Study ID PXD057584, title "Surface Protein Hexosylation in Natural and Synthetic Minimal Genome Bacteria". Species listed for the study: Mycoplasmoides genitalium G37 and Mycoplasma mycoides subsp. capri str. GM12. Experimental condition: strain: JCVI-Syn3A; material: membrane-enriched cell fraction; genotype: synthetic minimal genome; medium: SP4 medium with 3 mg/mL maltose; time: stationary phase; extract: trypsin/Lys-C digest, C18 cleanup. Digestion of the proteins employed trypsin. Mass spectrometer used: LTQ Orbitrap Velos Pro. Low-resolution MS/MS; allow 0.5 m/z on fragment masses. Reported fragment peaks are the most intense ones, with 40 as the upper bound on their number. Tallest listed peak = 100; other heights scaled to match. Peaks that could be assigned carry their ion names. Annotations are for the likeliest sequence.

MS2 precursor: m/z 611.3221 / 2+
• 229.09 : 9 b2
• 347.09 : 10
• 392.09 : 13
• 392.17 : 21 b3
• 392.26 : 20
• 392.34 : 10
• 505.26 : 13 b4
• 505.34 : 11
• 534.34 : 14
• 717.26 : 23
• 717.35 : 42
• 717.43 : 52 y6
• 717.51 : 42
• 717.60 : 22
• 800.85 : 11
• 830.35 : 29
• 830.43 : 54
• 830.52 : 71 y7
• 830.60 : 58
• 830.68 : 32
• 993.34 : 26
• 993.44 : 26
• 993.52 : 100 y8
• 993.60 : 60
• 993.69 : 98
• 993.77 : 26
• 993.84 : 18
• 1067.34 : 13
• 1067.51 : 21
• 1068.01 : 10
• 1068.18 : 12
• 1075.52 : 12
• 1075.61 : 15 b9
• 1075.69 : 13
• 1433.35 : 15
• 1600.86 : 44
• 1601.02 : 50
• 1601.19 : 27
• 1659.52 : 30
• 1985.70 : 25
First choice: DLYLDDNLIK
Probability: 0.85
Matched intensity: 23%; Backbone bonds with an ion: 4 of 9; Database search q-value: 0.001; Source protein: Phenylalanine--tRNA ligase beta subunit (pheT, Q6MT18); Neutral mass: 1220.630 Da